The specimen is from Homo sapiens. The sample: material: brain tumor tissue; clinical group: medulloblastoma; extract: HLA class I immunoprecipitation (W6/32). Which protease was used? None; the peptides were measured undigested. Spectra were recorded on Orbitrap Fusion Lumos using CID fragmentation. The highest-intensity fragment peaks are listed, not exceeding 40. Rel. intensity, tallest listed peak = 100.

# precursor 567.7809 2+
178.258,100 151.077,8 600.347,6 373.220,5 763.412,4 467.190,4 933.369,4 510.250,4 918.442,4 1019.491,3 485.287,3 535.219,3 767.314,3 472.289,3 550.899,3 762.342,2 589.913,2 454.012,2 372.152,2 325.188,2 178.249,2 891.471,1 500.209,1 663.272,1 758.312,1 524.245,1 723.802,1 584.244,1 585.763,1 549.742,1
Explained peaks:
mz,ion
373.220,y3
472.289,y4
600.347,y6
763.412,y7
891.471,y8
372.152,b3
535.219,b4
663.272,b6
762.342,b7
918.442,b8
1019.491,b9
510.250,b9^2
Best match: NEQYGAVRTP
How sure: 99%
PTMs: none; Backbone bonds with an ion: 7 of 9; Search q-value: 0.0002; Stretches of unproven order: N1-E2, G5-A6